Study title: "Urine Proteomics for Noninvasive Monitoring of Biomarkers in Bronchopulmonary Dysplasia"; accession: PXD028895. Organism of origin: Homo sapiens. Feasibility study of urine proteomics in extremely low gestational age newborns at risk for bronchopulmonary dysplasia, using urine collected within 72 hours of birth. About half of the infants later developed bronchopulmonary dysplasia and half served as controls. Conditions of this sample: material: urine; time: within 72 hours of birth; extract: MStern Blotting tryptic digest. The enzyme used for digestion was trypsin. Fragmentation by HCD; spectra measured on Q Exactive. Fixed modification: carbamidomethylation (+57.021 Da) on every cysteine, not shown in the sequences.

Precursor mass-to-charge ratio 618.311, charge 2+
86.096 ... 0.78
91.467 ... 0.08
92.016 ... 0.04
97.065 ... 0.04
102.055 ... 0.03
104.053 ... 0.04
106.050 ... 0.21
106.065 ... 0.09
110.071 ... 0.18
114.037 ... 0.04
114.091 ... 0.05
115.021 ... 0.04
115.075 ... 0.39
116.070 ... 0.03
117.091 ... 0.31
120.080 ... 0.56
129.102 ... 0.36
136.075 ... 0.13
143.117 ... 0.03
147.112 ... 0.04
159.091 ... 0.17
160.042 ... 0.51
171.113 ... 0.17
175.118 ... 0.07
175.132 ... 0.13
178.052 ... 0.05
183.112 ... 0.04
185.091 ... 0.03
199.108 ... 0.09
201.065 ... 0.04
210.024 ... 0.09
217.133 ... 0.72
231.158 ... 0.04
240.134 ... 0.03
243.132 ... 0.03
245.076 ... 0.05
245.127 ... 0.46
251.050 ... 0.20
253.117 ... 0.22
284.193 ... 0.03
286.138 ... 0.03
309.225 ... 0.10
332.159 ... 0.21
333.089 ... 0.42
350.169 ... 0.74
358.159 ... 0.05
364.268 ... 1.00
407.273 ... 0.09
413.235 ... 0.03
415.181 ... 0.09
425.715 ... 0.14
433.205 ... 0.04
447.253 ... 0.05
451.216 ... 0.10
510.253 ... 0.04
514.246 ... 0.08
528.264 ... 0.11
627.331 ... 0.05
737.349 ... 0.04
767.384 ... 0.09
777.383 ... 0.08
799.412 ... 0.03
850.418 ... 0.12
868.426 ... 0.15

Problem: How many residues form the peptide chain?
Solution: The peptide is 12 residues long.

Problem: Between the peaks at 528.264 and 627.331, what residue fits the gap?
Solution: Gap: 99.067 | Match: valine (V) | Residue mass: 99.068

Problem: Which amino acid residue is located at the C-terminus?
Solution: Residue: serine (S).

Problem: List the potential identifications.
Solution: LGLEDVGTTPFS
Confidence: near certain, 99%
Lower-ranked matches: nothing close

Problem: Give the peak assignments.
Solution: y(1) (106.050), y(2) (253.117), y(3) (350.169), y(4) (451.216), b(2) (171.113), b(3) (284.193), b(4) (413.235), b(5) (528.264), b(6) (627.331), y(3)-H2O (332.159), y(4)-H2O (433.205), b(5)-H2O (510.253), b(8)-H2O (767.384), a(2) (143.117), internal LED (358.159), internal GLED (415.181), immonium L/I (86.096), immonium E (102.055), immonium F (120.080)

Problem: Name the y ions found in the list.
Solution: y1, y2, y3 and y4.

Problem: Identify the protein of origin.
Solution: Nidogen-1 (NID1, P14543), residues 303 to 314.